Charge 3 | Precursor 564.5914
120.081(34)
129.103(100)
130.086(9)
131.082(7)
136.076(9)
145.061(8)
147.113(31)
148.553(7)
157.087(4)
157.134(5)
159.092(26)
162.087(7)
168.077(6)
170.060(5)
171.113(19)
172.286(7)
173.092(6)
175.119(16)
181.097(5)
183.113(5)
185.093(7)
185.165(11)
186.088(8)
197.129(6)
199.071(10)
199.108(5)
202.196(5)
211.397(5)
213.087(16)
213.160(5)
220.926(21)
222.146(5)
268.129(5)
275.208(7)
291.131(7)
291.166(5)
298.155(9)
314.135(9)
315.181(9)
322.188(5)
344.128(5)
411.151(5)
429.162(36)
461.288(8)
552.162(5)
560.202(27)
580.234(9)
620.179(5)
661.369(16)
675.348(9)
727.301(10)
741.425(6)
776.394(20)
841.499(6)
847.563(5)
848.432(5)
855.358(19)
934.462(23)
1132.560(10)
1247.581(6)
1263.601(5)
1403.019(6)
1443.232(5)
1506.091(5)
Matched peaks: 147.113 y1 | 275.208 y2 | 461.288 y3 | 661.369 y5 | 776.394 y6 | 934.462 y8 | 1132.560 y10 | 1247.581 y11 | 344.128 b3 | 560.202 b5 | 129.103 y1-H2O | 130.086 y1-NH3 | 314.135 int PDT | 429.162 int PDTD | 159.092 imm W
Sequences that fit: {"MPDTDPTSADAEWKK": "99%"}
Calculated mass: 1690.7509 Da; Mass error: +0.9 ppm; Bonds covered: 9 of 14; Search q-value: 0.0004; Order taken from the database: M1-D3, P6-T7, S8-A9, A11-E12

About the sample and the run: Cleaved with trypsin. Spectra from Q Exactive.